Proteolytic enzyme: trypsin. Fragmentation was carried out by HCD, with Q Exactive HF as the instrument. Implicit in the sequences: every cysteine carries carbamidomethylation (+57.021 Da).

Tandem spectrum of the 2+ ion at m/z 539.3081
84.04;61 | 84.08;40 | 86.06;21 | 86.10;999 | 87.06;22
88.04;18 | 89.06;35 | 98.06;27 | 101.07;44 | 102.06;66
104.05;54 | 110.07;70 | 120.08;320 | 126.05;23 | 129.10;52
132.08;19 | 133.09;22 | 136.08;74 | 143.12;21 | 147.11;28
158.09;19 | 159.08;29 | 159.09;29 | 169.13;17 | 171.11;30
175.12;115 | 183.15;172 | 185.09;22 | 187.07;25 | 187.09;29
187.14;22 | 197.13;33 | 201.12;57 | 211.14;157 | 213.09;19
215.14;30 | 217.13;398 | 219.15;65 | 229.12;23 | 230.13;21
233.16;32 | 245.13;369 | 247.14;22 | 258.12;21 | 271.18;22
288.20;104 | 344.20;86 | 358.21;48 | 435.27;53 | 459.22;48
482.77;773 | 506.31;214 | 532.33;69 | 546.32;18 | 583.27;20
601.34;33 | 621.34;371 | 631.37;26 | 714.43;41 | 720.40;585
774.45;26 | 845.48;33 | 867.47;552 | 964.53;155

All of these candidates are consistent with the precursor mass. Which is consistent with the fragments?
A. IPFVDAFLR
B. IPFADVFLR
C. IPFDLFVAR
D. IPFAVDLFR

Result: A, IPFVDAFLR. b and y ions matched to peaks: 11 for A, 9 for B, 7 for C and 8 for D.

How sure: 99%
Peak identities: imm L/I (86.10), imm D (88.04), imm F (120.08), y1-NH3 (158.09), internal-DA-CO (159.08), y1 (175.12), a2 (183.15), internal-DA (187.07), b2 (211.14), internal-PF-CO (217.13), internal-FV-CO (219.15), internal-PF (245.13), internal-FV (247.14), y2-NH3 (271.18), y2 (288.20), internal-PFV (344.20), b3 (358.21), y3 (435.27), internal-PFVD (459.22), y8++ (482.77), y4 (506.31), y5 (621.34), y6 (720.40), y7 (867.47), y8 (964.53)